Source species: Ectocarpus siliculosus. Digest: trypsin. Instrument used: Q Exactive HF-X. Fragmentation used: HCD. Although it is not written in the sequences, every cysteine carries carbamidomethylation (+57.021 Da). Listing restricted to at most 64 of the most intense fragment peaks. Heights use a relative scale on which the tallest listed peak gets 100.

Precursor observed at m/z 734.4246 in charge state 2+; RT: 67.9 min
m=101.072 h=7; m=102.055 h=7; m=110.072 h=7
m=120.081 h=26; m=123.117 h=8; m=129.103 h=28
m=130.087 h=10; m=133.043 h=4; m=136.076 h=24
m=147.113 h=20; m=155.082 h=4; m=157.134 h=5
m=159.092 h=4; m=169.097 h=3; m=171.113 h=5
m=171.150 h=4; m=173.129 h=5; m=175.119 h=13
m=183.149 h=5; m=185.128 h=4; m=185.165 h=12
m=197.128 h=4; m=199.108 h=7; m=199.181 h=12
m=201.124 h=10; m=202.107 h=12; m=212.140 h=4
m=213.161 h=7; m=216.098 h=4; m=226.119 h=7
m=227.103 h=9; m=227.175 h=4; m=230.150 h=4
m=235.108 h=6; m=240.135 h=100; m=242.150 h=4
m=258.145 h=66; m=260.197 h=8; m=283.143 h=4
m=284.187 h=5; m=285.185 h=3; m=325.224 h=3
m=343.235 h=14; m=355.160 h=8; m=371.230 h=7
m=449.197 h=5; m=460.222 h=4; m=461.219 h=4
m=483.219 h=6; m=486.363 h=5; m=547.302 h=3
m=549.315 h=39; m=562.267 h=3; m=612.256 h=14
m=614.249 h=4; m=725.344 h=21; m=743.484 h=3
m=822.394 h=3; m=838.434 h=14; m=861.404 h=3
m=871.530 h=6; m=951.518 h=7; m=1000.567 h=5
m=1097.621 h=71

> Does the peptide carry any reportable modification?
No, none.

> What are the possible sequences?
GSLIPEQQELIIK - almost certain

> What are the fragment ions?
imm. Q at 101.072; imm. E at 102.055; y1-H2O at 129.103; y1-NH3 at 130.087; y1 at 147.113; internal SL-CO at 173.129; internal PE-CO at 199.108; internal LI-CO at 199.181; internal SL at 201.124; internal PE at 227.103; internal LI at 227.175; a3 at 230.150; b3-H2O at 240.135; b3 at 258.145; y2 at 260.197; a4 at 343.235; internal PEQ at 355.160; b4 at 371.230; internal PEQQ at 483.219; y4 at 486.363; y9^2+ at 549.315; internal PEQQEL at 725.344; y7 at 871.530; y8 at 1000.567; y9 at 1097.621

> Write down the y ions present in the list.
y1, y2, y4, y7, y8 and y9.

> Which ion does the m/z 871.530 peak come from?
At m/z 871.530 the ion is y7, which denotes the last 7 residues (QQELIIK), charge 1+.

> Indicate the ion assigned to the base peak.
The ion b3-H2O gives the peak at m/z 240.135; it corresponds to the first 3 residues (GSL), charge 1+ after loss of water.

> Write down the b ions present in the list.
b3 and b4.